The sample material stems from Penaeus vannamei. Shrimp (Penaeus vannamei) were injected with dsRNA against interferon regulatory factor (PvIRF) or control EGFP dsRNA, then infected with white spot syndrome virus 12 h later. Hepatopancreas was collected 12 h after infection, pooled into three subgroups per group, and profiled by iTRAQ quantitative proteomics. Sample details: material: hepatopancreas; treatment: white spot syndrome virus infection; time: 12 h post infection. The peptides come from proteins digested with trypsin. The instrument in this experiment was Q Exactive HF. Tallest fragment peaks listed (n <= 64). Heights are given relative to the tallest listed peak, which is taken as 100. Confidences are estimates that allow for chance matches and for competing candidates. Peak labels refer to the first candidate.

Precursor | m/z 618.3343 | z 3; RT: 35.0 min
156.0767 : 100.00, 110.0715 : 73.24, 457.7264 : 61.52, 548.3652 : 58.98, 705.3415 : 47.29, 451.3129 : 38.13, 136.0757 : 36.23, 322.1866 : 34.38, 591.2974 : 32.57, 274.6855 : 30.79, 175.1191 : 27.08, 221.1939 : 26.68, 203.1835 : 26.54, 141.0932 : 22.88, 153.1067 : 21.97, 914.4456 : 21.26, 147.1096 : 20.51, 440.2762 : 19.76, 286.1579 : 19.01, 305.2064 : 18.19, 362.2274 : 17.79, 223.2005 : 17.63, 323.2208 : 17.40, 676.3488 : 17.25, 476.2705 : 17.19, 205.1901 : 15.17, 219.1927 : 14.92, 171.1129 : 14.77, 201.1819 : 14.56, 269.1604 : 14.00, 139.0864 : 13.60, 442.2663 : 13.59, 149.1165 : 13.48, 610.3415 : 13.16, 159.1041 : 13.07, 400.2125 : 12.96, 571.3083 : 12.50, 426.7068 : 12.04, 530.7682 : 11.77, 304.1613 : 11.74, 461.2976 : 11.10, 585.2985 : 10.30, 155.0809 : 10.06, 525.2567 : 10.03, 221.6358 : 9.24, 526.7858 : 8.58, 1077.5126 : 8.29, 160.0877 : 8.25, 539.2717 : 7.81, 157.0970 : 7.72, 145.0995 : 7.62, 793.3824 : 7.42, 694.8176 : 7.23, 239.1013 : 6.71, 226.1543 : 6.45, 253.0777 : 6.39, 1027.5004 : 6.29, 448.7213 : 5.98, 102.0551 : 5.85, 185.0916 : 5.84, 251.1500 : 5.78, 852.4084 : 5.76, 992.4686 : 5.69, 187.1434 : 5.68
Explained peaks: 451.3129 -> y1 +K[+304.2054], 548.3652 -> y2 +P, 274.6855 -> y2^2, 585.2985 -> y7^2, 442.2663 -> b1 +[+304.2054]-H, 221.6358 -> b1^2, 571.3083 -> b2 +E, 286.1579 -> b2^2, 400.2125 -> b4^2 +ID, 914.4456 -> b5 +D, 457.7264 -> b5^2, 1077.5126 -> b6 +Y, 448.7213 -> b5-H2O^2, 102.0551 -> imm. E, 110.0715 -> imm. H, 136.0757 -> imm. Y
Ranking:
1) [+304.2054]-HEIDDYLDPK[+304.2054] (0.99)
Monoisotopic mass: 1851.9828 Da | Precursor mass error: -0.9 ppm | Intensity explained: 35% | Bonds covered: 8 of 9 | Source protein: Ectonucleotide pyrophosphatase/phosphodiesterase family member 6 (C7M84_002688, A0A3R7QUA1) | Position in protein: 267-276 | Taxon: Penaeus vannamei